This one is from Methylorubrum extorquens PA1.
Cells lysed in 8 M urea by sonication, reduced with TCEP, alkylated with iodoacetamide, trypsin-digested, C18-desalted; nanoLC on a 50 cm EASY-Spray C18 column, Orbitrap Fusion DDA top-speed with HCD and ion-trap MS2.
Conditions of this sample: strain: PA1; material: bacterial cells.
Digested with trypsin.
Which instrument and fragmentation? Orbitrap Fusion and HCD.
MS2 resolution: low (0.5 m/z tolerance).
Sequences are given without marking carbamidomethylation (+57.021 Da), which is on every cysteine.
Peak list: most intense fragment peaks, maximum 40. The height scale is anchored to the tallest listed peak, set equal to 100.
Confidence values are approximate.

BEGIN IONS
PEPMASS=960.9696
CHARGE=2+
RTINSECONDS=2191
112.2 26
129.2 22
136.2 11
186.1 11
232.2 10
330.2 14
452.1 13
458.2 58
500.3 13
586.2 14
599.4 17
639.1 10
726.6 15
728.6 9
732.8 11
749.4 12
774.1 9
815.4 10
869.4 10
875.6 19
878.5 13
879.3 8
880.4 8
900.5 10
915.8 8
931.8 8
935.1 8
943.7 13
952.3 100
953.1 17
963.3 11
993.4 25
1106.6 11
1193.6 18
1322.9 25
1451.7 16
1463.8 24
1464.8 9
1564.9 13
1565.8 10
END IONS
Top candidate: NGGKLEESLDEYKPEGR - 99%
Modified residues: none | Molecular formula: C81H129N23O31 | Monoisotopic mass: 1919.9225 Da | Mass error: +1.1 ppm | Backbone bonds with an ion: 12 of 16 | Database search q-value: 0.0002 | Organism: Methylorubrum extorquens
Matched peaks: Imm-Y (136.2) | y2 (232.2) | b5-18 (452.1) | y4 (458.2) | y5 (586.2) | b6 (599.4) | y12^2 (726.6) | b7 (728.6) | y6 (749.4) | y13-18^2 (774.1) | b8 (815.4) | y15^2 (875.6) | y7 (878.5) | y7+i (879.3) | a9 (900.5) | p-18^2 (952.3) | y8 (993.4) | y9 (1106.6) | y10 (1193.6) | y11 (1322.9) | y12 (1451.7) | b13 (1463.8) | b13+i (1464.8) | y13 (1564.9) | y13+i (1565.8)